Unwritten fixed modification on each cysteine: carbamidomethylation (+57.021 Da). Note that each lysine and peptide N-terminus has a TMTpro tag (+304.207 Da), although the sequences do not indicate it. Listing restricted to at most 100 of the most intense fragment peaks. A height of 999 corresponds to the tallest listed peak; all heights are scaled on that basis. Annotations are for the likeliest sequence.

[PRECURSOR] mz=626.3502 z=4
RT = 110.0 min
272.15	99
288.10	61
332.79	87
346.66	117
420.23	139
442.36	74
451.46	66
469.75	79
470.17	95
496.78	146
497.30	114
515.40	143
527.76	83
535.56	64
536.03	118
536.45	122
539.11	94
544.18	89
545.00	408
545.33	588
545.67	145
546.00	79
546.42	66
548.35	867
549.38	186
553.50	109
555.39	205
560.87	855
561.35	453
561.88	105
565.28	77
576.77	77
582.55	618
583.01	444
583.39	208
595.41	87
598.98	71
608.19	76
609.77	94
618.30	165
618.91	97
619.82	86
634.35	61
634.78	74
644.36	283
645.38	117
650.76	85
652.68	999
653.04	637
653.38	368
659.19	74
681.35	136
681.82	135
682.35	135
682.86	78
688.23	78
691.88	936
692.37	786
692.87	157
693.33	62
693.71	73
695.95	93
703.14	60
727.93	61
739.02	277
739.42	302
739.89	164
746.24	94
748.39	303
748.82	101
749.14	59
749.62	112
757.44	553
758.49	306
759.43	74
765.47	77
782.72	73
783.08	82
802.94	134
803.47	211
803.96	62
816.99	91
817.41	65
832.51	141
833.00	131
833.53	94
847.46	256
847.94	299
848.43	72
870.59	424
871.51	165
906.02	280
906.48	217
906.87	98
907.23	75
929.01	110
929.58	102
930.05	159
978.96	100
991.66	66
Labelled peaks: {"288.10": "y_2", "545.33": "y_4", "644.36": "y_5", "757.44": "y_6", "870.59": "y_7", "560.87": "y_9²⁺", "618.30": "y_10²⁺", "783.08": "y_13²⁺", "832.51": "y_14²⁺", "906.02": "y_15²⁺", "442.36": "b_1", "555.39": "b_2", "692.37": "b_3", "346.66": "b_3²⁺", "420.23": "b_4²⁺", "469.75": "b_5²⁺", "634.35": "b_8²⁺", "691.88": "b_9²⁺", "748.39": "b_10²⁺", "816.99": "b_11²⁺", "545.00": "b_11³⁺", "583.01": "b_12³⁺", "930.05": "b_13²⁺", "653.38": "b_14³⁺", "645.38": "y_5+i", "758.49": "y_6+i", "871.51": "y_7+i"}
Call: HLHFVDVDDLHIIVQELR (confidence 0.99)
Modified residues: only the fixed ones; Elemental formula: C108[13C]7H181N29[15N]2O31; Calculated monoisotopic mass: 2501.3715 Da; Share of listed intensity explained: 42%; Cleavages seen: 13 of 17; Measured neutral mass: 2501.372 Da; Stretches of unproven order: D6-D8, Q15-E16, L17-R18

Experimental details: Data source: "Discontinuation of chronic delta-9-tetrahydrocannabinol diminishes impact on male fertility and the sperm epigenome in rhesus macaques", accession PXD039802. The sample was prepared from Macaca mulatta. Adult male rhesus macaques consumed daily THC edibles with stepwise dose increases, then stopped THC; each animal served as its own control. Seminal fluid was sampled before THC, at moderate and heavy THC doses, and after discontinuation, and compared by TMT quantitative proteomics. Recorded for this sample: run type: fraction series; material: seminal fluid; mixed conditions: pre-THC, moderate THC, heavy THC and post-discontinuation samples plus pooled reference. The protease used was trypsin. Data were collected on Orbitrap Fusion. MS2 resolution: low (0.5 m/z tolerance).